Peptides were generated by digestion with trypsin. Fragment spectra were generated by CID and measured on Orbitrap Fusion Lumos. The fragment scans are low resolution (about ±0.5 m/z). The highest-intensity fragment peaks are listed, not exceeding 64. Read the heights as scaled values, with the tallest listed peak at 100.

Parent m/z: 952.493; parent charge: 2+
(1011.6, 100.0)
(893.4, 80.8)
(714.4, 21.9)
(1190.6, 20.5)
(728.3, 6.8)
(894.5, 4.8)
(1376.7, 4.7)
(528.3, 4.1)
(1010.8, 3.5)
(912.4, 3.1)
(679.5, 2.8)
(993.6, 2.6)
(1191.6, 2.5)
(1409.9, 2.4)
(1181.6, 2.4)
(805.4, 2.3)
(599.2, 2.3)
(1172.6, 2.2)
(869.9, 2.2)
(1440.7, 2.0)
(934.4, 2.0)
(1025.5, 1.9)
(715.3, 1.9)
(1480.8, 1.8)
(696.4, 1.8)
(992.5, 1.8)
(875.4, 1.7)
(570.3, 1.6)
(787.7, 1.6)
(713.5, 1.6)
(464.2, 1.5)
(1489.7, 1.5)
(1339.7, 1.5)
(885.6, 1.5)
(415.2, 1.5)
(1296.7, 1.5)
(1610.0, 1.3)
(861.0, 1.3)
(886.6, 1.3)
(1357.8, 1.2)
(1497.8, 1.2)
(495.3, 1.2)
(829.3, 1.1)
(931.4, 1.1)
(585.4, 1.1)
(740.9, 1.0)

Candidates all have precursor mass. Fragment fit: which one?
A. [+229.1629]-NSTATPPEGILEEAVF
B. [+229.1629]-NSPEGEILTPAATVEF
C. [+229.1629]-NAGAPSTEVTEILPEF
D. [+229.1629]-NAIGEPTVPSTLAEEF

D
Matching the b and y ions to the spectrum gives 0 for A, 7 for B, 3 for C and 16 for D.

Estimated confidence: almost certain
Explained peaks: {"y4": 495.3, "y8": 893.4, "y11 +PTV": 1190.6, "y13 +GE": 1376.7, "b3 +[+229.1629]-NAI": 528.3, "b5 +GE": 714.4, "b7 +PT": 912.4, "b8 +V": 1011.6, "b11 +PST": 1296.7, "b12 +L": 1409.9, "b13 +A": 1480.8, "y11-H2O": 1172.6, "b8-H2O": 993.6, "b5 M+1": 715.3, "y11 M+1": 1191.6}